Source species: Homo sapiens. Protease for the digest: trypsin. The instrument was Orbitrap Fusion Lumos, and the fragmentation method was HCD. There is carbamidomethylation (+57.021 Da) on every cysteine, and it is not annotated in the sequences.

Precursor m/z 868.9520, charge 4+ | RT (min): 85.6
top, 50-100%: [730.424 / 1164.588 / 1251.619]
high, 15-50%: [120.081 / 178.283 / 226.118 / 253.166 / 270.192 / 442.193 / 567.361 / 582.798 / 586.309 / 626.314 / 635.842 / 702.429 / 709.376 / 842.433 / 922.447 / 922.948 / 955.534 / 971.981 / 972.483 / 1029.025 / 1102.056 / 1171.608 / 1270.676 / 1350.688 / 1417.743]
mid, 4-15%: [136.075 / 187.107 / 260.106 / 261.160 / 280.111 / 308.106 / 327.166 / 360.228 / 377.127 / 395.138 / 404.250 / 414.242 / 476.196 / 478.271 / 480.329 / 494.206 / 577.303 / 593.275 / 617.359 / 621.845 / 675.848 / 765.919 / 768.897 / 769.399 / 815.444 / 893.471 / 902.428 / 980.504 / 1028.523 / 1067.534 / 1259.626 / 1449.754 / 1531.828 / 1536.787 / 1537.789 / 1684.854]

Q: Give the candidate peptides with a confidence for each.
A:
1) LRPLSYPQTDVFLVCFSVVSPSSFENVKEK [0.99]

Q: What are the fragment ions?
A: {"120.081": "F immonium", "136.075": "Y immonium", "187.107": "int SV", "226.118": "int PQ", "253.166": "b2-NH3", "260.106": "int VC", "261.160": "int FL", "270.192": "b2", "280.111": "int CF-CO", "308.106": "int CF", "327.166": "int PQT", "360.228": "int VFL", "377.127": "int CFS-H2O", "395.138": "int CFS", "404.250": "y3", "414.242": "b7²⁺", "442.193": "int PQTD", "478.271": "b8²⁺", "480.329": "b4", "494.206": "int VCFS", "567.361": "b5", "577.303": "b10-H2O²⁺", "582.798": "y10²⁺", "586.309": "b10²⁺", "617.359": "y5", "626.314": "y11²⁺", "635.842": "b11²⁺", "675.848": "y12²⁺", "702.429": "a6", "709.376": "b12²⁺", "730.424": "b6", "765.919": "b13²⁺", "768.897": "y14²⁺", "769.399": "y14²⁺ M+1", "815.444": "b14²⁺", "842.433": "y15²⁺", "893.471": "y7", "922.447": "y16²⁺", "922.948": "y16²⁺ M+1", "955.534": "b8", "971.981": "y17²⁺", "972.483": "y17²⁺ M+1", "980.504": "y8", "1028.523": "y18²⁺", "1029.025": "y18²⁺ M+1", "1067.534": "y9", "1102.056": "y19²⁺", "1164.588": "y10", "1171.608": "b10", "1251.619": "y11", "1259.626": "y22²⁺", "1270.676": "b11", "1350.688": "y12", "1417.743": "b12", "1449.754": "y13", "1536.787": "y14", "1537.789": "y14 M+1"}

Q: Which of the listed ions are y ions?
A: y3, y5, y7, y8, y9, y10, y11, y12, y13, y14, y15, y16, y17, y18, y19 and y22.

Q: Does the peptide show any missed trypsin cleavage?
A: Missed cleavages: 1; C-terminal to K28.